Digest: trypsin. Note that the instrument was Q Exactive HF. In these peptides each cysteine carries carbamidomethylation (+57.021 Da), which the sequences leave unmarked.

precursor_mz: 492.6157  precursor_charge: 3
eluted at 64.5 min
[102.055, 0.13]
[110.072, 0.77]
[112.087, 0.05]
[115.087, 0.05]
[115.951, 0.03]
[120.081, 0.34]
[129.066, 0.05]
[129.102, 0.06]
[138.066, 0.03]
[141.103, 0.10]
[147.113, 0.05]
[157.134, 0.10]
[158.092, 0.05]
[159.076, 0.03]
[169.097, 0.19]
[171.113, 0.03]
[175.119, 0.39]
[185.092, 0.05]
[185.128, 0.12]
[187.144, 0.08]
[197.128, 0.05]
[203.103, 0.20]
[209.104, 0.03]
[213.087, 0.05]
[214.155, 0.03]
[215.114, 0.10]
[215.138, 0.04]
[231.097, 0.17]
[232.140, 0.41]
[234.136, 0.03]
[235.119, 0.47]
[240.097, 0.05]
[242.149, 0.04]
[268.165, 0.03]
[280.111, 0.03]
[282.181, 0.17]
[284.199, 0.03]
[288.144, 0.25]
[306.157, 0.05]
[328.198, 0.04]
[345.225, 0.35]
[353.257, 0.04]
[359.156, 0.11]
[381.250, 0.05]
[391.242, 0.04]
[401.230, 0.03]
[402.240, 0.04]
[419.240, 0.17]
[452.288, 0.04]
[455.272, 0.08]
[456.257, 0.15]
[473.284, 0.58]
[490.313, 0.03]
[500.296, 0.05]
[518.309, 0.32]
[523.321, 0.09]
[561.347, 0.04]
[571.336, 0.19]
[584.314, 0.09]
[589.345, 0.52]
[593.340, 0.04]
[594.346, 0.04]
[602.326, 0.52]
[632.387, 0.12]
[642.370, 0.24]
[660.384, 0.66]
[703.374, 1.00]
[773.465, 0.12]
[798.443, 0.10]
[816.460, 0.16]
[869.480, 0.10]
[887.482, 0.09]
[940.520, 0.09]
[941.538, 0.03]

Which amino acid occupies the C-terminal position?
It is arginine (R).

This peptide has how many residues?
14 amino acid residues.

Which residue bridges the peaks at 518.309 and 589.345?
Measured gap 71.036 versus residue mass 71.037: a match to alanine (A).

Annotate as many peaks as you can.
175.12 → y(1)
232.14 → y(2)
345.23 → y(3)
473.28 → y(4)
602.33 → y(5)
703.37 → y(6)
816.46 → y(7)
235.12 → b(2)
306.16 → b(3)
419.24 → b(4)
518.31 → b(5)
589.35 → b(6)
660.38 → b(7)
773.47 → b(8)
158.09 → y(1)-NH3
215.11 → y(2)-NH3
328.20 → y(3)-NH3
455.27 → y(4)-H2O
456.26 → y(4)-NH3
584.31 → y(5)-H2O
798.44 → y(7)-H2O
869.48 → y(8)-H2O
940.52 → y(9)-H2O
288.14 → b(3)-H2O
401.23 → b(4)-H2O
500.30 → b(5)-H2O
571.34 → b(6)-H2O
642.37 → b(7)-H2O
391.24 → a(4)
490.31 → a(5)
561.35 → a(6)
632.39 → a(7)
141.10 → PA-CO internal
157.13 → AL-CO internal
169.10 → PA internal
171.11 → VA internal
185.13 → AL internal
187.14 → LT-CO internal
197.13 → LT-H2O internal
203.10 → TE-CO internal
213.09 → TE-H2O internal
214.16 → QL-CO internal
215.14 → LT internal
231.10 → TE internal
242.15 → QL internal
282.18 → PAL internal
284.20 → ALV internal
359.16 → TEQ internal
381.25 → PALV internal
452.29 → PALVA internal
523.32 → PALVAA internal
102.06 → Imm-E
110.07 → Imm-H
112.09 → Imm-R-NH3

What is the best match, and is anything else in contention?
HPALVAALTEQLGR
P(correct): 99%
Also possible: nothing close